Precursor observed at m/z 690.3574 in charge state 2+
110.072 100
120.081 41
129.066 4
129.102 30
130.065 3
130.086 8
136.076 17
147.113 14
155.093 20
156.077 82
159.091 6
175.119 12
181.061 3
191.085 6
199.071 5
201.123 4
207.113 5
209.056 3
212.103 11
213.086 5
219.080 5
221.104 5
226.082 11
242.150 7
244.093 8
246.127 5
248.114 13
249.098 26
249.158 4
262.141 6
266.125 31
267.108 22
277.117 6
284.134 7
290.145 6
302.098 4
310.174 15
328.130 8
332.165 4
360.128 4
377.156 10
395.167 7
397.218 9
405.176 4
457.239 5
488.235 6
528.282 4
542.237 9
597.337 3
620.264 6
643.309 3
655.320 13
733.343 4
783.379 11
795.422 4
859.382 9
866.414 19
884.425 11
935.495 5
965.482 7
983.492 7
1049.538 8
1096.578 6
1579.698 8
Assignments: 110.072: Imm-H, 156.077: y1+, 120.081: Imm-F, 266.125: b2+, 249.098: b2-NH3+, 267.108: y2-NH3+, 866.414: b7-H2O+, 655.320: b5+, 248.114: b2-H2O+, 884.425: b7+, 783.379: b6+, 377.156: b3-H2O+, 397.218: y3+, 542.237: b4+, 284.134: y2+, 965.482: b8-H2O+, 242.150: int(LQ), 395.167: b3+, 983.492: b8+, 1096.578: b9+, 277.117: int(EF), 201.123: int(TV), 405.176: int(QEF), 597.337: y5+
Hits:
1. HQEFLQTVLQH: 99%
Mods: none | Calculated monoisotopic mass: 1378.6993 Da | Mass error: +0.7 ppm | Explained intensity: 60% | Backbone bonds with an ion: 9 of 10 | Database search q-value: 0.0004 | Termini: one end was not made by the enzyme | Order not shown by the fragments: H1-Q2

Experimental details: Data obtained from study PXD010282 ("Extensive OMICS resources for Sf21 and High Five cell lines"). Species in the dataset: Spodoptera frugiperda and Trichoplusia ni. Conditions of this sample: strain: Sf21; material: cells; extract: tryptic peptides, high pH reversed-phase prefractionated; method: MaxQuant Andromeda peak list, HCD FTMS. Proteins were digested with trypsin. Where isotope peaks gave a fragment's charge, it was converted to its singly charged m/z.